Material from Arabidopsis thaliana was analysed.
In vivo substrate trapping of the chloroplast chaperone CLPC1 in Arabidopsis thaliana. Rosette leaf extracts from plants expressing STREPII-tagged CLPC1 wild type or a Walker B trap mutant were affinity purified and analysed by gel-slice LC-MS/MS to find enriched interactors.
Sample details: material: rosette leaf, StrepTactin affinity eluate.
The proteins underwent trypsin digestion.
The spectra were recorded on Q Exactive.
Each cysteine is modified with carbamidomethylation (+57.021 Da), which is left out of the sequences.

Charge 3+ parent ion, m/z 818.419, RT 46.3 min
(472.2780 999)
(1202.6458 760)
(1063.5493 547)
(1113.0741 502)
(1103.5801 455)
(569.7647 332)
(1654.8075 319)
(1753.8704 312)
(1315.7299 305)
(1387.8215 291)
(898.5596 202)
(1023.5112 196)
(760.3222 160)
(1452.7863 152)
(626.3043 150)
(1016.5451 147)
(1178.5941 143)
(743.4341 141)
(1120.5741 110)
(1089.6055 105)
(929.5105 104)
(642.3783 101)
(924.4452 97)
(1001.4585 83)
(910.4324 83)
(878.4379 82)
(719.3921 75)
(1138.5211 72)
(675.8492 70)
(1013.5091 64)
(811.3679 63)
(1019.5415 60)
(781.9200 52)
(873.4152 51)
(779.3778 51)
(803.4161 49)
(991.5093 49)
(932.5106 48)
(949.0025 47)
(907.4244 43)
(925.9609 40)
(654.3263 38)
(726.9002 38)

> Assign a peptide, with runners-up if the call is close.
PMVTESDIQHIVSSWTGIPVEK
Confidence: 99%

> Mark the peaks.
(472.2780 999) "y4"
(1202.6458 760) "y11"
(1063.5493 547) "y19^2"
(1113.0741 502) "y20^2"
(1103.5801 455) "y10"
(569.7647 332) "b10^2"
(1654.8075 319) "n/a"
(1753.8704 312) "n/a"
(1315.7299 305) "y12"
(1387.8215 291) "n/a"
(898.5596 202) "n/a"
(1023.5112 196) "n/a"
(760.3222 160) "b7"
(1452.7863 152) "y13"
(626.3043 150) "b11^2"
(1016.5451 147) "y9"
(1178.5941 143) "y21^2"
(743.4341 141) "y7"
(1120.5741 110) "n/a"
(1089.6055 105) "n/a"
(929.5105 104) "y8"
(642.3783 101) "y6"
(924.4452 97) "n/a"
(1001.4585 83) "b9"
(910.4324 83) "n/a"
(878.4379 82) "n/a"
(719.3921 75) "n/a"
(1138.5211 72) "b10"
(675.8492 70) "b12^2"
(1013.5091 64) "n/a"
(811.3679 63) "n/a"
(1019.5415 60) "n/a"
(781.9200 52) "y14-H2O^2"
(873.4152 51) "b8"
(779.3778 51) "n/a"
(803.4161 49) "n/a"
(991.5093 49) "n/a"
(932.5106 48) "n/a"
(949.0025 47) "n/a"
(907.4244 43) "n/a"
(925.9609 40) "n/a"
(654.3263 38) "n/a"
(726.9002 38) "y13^2"

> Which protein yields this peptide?
Chaperone protein ClpC1, chloroplastic (CLPC1, Q9FI56), residues 569 to 590.

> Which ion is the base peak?
m/z 472.2780 is identified as y4, representing the last 4 residues (PVEK), charge 1+.

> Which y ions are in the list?
y4, y6, y7, y8, y9, y10, y11, y12, y13, y19, y20 and y21.

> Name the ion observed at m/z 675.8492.
m/z 675.8492 is identified as b12^2, representing the first 12 residues (PMVTESDIQHIV), charge 2+.